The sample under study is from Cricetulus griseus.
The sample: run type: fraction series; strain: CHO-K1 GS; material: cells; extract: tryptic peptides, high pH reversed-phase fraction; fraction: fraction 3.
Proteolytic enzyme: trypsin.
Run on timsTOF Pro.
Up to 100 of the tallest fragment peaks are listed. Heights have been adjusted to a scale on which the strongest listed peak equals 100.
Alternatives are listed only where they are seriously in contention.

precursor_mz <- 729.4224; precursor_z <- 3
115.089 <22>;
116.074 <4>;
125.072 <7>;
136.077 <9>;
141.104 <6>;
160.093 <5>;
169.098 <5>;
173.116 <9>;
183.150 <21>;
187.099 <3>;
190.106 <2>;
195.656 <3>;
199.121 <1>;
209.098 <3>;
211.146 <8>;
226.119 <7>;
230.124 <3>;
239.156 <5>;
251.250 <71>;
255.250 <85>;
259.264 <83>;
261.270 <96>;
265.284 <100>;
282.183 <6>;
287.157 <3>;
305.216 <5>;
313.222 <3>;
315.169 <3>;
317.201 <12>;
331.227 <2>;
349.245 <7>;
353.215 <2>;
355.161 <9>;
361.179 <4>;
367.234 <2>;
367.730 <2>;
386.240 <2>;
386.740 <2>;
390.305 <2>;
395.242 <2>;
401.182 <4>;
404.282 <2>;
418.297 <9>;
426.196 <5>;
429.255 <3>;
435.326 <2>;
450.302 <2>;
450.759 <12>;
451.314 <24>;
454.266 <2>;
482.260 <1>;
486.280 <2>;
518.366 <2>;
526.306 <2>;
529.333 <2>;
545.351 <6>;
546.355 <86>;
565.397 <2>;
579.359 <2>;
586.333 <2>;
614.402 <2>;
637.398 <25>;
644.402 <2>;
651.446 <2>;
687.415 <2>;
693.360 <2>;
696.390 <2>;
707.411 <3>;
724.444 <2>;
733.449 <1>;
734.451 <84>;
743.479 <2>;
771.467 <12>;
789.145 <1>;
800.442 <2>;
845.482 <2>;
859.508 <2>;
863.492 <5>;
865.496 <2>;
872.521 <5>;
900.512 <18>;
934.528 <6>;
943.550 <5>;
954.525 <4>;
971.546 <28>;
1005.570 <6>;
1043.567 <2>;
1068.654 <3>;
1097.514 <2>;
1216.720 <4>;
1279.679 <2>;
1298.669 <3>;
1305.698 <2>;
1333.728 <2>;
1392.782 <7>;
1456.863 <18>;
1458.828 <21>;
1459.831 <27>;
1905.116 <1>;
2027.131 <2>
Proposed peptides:
1. [TMTpro]-LQPQEAPLAAEPWK[TMTpro] (high, 99%)
Modified residues: a TMTpro tag on the N-terminus and a TMTpro tag on K14; Calculated monoisotopic mass: 2185.2392 Da; Error: +2.8 ppm; Intensity explained: 31%; Backbone bonds with an ion: 11 of 13; Taxon: Cricetulus griseus
Annotation: 282.18 (int APL) | 305.22 (cleaved tag) | 353.22 (int APLA) | 355.16 (int PQE) | 367.73 (y3++) | 390.31 (a1+) | 418.30 (b1+) | 426.20 (int PQEA) | 451.31 (y1+) | 482.26 (int PLAAE) | 518.37 (a2+) | 529.33 (b2-NH3+) | 546.36 (b2+) | 637.40 (y2+) | 734.45 (y3+) | 771.47 (b4+) | 845.48 (y4-H2O+) | 863.49 (y4+) | 900.51 (b5+) | 934.53 (y5+) | 943.55 (a6+) | 954.53 (b6-NH3+) | 971.55 (b6+) | 1005.57 (y6+)